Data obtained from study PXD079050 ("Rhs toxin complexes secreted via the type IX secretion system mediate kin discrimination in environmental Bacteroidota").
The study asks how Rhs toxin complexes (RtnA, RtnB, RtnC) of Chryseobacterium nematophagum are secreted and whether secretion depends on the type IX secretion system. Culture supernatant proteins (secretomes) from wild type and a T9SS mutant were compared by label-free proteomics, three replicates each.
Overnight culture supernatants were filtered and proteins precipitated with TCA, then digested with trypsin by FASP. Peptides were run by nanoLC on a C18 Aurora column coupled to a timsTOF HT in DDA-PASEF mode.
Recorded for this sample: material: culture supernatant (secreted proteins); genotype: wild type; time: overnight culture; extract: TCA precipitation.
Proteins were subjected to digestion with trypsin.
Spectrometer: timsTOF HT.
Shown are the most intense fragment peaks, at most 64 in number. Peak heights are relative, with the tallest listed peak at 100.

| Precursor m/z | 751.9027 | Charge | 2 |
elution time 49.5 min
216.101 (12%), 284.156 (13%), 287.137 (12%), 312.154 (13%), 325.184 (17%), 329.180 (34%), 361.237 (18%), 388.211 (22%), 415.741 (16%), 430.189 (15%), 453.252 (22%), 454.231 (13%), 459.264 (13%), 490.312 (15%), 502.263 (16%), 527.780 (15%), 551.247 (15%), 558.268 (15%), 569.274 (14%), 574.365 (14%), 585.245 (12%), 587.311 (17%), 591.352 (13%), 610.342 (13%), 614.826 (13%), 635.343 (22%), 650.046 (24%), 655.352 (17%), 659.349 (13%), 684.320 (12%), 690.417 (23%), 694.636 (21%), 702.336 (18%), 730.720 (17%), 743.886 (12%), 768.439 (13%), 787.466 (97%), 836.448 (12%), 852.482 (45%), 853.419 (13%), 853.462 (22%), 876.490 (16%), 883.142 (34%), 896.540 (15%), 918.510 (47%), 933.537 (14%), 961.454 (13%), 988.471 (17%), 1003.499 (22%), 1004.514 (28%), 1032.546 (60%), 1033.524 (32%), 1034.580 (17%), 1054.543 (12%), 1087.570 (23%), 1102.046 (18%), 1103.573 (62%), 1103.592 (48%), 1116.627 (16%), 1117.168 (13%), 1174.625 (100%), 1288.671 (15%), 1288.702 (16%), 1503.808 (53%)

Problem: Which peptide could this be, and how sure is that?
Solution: SQIAANMNVNVTLK
Confidence in the match: 99%

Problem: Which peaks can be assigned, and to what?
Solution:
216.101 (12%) b2+, 284.156 (13%) n/a, 287.137 (12%) n/a, 312.154 (13%) b3-NH3+, 325.184 (17%) n/a, 329.180 (34%) b3+, 361.237 (18%) y3+, 388.211 (22%) n/a, 415.741 (16%) n/a, 430.189 (15%) n/a, 453.252 (22%) b5-H2O+, 454.231 (13%) b5-NH3+, 459.264 (13%) n/a, 490.312 (15%) n/a, 502.263 (16%) n/a, 527.780 (15%) n/a, 551.247 (15%) n/a, 558.268 (15%) n/a, 569.274 (14%) n/a, 574.365 (14%) y5+, 585.245 (12%) n/a, 587.311 (17%) n/a, 591.352 (13%) n/a, 610.342 (13%) n/a, 614.826 (13%) n/a, 635.343 (22%) y12-H2O++, 650.046 (24%) n/a, 655.352 (17%) n/a, 659.349 (13%) n/a, 684.320 (12%) n/a, 690.417 (23%) n/a, 694.636 (21%) n/a, 702.336 (18%) n/a, 730.720 (17%) n/a, 743.886 (12%) n/a, 768.439 (13%) n/a, 787.466 (97%) y7+, 836.448 (12%) n/a, 852.482 (45%) n/a, 853.419 (13%) n/a, 853.462 (22%) n/a, 876.490 (16%) n/a, 883.142 (34%) n/a, 896.540 (15%) n/a, 918.510 (47%) y8+, 933.537 (14%) n/a, 961.454 (13%) n/a, 988.471 (17%) n/a, 1003.499 (22%) n/a, 1004.514 (28%) n/a, 1032.546 (60%) y9+, 1033.524 (32%) n/a, 1034.580 (17%) n/a, 1054.543 (12%) n/a, 1087.570 (23%) n/a, 1102.046 (18%) n/a, 1103.573 (62%) n/a, 1103.592 (48%) y10+, 1116.627 (16%) n/a, 1117.168 (13%) n/a, 1174.625 (100%) y11+, 1288.671 (15%) n/a, 1288.702 (16%) n/a, 1503.808 (53%) n/a